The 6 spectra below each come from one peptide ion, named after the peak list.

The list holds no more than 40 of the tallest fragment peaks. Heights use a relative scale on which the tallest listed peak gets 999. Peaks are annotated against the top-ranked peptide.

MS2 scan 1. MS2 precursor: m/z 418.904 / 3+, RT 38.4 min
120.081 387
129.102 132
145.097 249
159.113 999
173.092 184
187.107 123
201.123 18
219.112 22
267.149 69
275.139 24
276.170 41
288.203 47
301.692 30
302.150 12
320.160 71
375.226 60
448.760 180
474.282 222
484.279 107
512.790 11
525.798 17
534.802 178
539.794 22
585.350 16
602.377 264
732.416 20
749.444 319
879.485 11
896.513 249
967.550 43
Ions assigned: {"288.203": "y2", "474.282": "y3", "602.377": "y4", "301.692": "y4++", "749.444": "y5", "375.226": "y5++", "896.513": "y6", "448.760": "y6++", "967.550": "y7", "484.279": "y7++", "534.802": "y8++", "187.107": "b2", "585.350": "y4-NH3", "732.416": "y5-NH3", "879.485": "y6-NH3", "525.798": "y8-H2O++", "159.113": "a2", "145.097": "int TA-CO", "173.092": "int TA", "201.123": "int VT", "219.112": "int AF", "276.170": "int FK", "302.150": "int TAF-H2O", "320.160": "int TAF", "120.081": "imm F"}
Peptide: SVTAFFKWLR - firm
Mods: none
Intensity explained: 94%
Cleavages seen: 7 of 9

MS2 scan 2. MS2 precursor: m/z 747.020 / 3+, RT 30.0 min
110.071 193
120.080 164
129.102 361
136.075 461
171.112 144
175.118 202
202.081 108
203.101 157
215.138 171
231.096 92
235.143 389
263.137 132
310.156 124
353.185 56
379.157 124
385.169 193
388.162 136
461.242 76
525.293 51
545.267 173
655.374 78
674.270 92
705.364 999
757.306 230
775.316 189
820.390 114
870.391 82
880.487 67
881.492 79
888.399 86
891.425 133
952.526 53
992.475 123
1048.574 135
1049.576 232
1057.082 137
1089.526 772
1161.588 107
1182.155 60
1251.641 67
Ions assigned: {"175.118": "y1", "461.242": "y5", "705.364": "y7", "353.185": "y7++", "820.390": "y8", "891.425": "y9", "992.475": "y10", "1089.526": "y11", "545.267": "y11++", "263.137": "b2", "235.143": "a2", "202.081": "int SN", "215.138": "int TL", "385.169": "int PTAD", "120.080": "imm F", "136.075": "imm Y"}
Peptide: YVPGSSGSSNTLPTADPFTGAGR - good
Mods: none
Intensity explained: 58%
Cleavages seen: 8 of 22

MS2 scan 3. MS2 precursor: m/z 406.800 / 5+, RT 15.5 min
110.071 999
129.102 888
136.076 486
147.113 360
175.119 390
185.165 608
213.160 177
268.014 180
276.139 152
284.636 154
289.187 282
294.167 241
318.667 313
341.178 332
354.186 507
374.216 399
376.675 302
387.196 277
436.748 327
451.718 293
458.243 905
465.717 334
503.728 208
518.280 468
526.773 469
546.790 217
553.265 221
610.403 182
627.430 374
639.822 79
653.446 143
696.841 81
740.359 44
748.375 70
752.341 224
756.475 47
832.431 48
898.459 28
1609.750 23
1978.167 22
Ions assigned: {"175.119": "y1", "458.243": "y8++", "526.773": "y9++", "639.822": "y11++", "696.841": "y13++", "740.359": "y14++", "294.167": "b2", "276.139": "b4++", "752.341": "b7", "376.675": "b7++", "898.459": "y8-NH3", "110.071": "imm H"}
Peptide: RHEQSGGPEHGPERGPFR - good
Mods: none
Intensity explained: 33%
Cleavages seen: 7 of 17

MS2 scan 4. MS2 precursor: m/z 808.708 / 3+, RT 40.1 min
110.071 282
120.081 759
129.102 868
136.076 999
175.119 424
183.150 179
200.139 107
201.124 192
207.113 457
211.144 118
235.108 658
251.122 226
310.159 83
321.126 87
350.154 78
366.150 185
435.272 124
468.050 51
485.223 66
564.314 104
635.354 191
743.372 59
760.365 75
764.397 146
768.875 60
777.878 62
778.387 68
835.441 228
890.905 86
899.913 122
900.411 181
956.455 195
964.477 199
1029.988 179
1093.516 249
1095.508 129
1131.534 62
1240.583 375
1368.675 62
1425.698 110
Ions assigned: {"175.119": "y1", "435.272": "y3", "564.314": "y4", "635.354": "y5", "764.397": "y6", "835.441": "y7", "964.477": "y8", "1093.516": "y9", "1240.583": "y10", "1368.675": "y11", "1425.698": "y12", "777.878": "y13++", "899.913": "y15++", "956.455": "y16++", "1029.988": "y17++", "1095.508": "y18++", "235.108": "b2", "366.150": "b3", "768.875": "y13-H2O++", "890.905": "y15-H2O++", "207.113": "a2", "350.154": "int AMF", "120.081": "imm F", "136.076": "imm Y", "900.411": "y15++ isotope"}
Peptide: YAMFLEDEGKFEEAEAEFIR - firm
Mods: none
Intensity explained: 72%
Cleavages seen: 16 of 19

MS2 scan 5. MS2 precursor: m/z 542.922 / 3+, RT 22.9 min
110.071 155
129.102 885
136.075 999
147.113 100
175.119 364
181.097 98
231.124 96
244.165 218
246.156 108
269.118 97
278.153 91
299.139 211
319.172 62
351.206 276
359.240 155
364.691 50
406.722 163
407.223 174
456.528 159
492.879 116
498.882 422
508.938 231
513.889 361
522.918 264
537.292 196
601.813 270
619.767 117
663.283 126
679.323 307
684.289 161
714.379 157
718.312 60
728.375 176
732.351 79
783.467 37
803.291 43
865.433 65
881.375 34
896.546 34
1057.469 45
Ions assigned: {"147.113": "y1", "244.165": "y2", "728.375": "y6", "364.691": "y6++", "865.433": "y7", "732.351": "y11++", "129.102": "y1-H2O", "881.375": "b6-H2O", "299.139": "a2", "110.071": "imm H", "136.075": "imm Y"}
Peptide: YYC(cam)FKHPNC(cam)LPK - good
Mods: carbamidomethylation on C3 and carbamidomethylation on C9
Intensity explained: 38%
Cleavages seen: 5 of 11

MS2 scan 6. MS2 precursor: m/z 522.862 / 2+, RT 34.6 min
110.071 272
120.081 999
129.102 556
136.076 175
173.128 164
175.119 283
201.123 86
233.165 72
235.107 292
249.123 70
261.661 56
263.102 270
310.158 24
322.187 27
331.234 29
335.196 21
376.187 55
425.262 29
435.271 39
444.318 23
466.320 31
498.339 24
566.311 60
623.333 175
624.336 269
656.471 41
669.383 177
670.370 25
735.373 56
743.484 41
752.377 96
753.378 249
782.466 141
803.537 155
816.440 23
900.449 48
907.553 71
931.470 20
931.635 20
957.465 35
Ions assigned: {"331.234": "y3", "444.318": "y4", "656.471": "y6", "803.537": "y7", "931.635": "y8", "466.320": "y8++", "129.102": "y1-H2O", "120.081": "imm F"}
Peptide: IKFLVIALK - firm
Mods: none
Intensity explained: 35%
Cleavages seen: 5 of 8

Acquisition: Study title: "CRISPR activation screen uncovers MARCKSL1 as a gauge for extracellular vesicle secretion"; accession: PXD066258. The biological source of the sample is Homo sapiens. Protease: trypsin. Fragmentation was done with HCD.